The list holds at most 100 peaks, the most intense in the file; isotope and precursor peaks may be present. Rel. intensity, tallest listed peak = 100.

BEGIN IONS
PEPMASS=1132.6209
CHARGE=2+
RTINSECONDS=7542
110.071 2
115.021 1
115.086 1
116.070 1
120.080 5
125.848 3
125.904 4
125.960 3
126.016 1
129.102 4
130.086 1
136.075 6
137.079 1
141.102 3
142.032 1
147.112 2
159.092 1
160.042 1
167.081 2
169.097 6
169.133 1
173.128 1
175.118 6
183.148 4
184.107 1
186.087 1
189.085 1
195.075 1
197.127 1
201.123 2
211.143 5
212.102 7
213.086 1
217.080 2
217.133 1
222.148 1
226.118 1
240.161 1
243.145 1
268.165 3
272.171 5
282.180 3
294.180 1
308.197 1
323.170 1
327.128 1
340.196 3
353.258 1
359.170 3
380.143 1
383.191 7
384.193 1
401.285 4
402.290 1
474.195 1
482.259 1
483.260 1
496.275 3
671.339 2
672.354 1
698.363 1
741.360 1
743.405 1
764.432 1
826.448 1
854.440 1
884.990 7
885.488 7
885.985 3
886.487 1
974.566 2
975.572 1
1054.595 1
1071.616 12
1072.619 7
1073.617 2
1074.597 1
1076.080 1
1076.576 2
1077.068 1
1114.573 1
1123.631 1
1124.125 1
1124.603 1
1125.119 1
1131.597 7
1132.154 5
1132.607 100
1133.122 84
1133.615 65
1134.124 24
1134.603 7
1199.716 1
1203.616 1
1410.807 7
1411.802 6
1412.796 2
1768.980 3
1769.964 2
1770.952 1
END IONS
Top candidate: IPAVDPNFPNKPPLTFDIIR [99%]
Molecular formula: C107H166N26O28
Calculated monoisotopic mass: 2263.2365 Da
Precursor error: -4.1 ppm
Share of listed intensity explained: 24%
Backbone bonds with an ion: 11 of 19
Neutral mass: 2263.227 Da
Cleavage: one end was not made by the enzyme
Order not fixed by the main ion series: V4-D5, P6-F8, P9-N10, P13-L14, T15-D17
Peak labels: imm(F) (120.08) | y1 (175.12) | a2 (183.15) | b2 (211.14) | PAV internal (268.17) | b3 (282.18) | PPL internal (308.20) | DPN internal (327.13) | PNK internal (340.20) | PNF internal (359.17) | PAVD internal (383.19) | PAVD internal isotope (384.19) | y3 (401.29) | y3 isotope (402.29) | DPNF internal (474.20) | b5 (496.28) | PPLTFD internal (671.34) | PNFPNK internal (698.36) | y6 (764.43) | a8 (826.45) | b8 (854.44) | y15^2 (884.99) | y15^2 isotope (885.49) | y15^2 2nd isotope (885.99) | y15^2 3rd isotope (886.49) | y8 (974.57) | y8 isotope (975.57) | y9-NH3 (1054.60) | y9 (1071.62) | y9 isotope (1072.62) | y9 2nd isotope (1073.62) | y19^2 (1076.08) | y19^2 isotope (1076.58) | y19^2 2nd isotope (1077.07) | y10 (1199.72) | y12 (1410.81) | y12 isotope (1411.80) | y12 2nd isotope (1412.80) | y15 (1768.98)

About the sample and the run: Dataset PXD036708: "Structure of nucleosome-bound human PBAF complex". Species of origin: Homo sapiens. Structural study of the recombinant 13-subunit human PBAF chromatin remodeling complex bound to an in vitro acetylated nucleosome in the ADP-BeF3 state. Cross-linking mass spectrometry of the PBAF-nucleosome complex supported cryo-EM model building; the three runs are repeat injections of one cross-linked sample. Recorded for this sample: strain: Expi293F; material: purified recombinant PBAF complex bound to acetylated nucleosome; treatment: DSS cross-linking with ADP-BeF3. The proteins had been digested by trypsin. Recorded with HCD fragmentation (instrument: Q Exactive).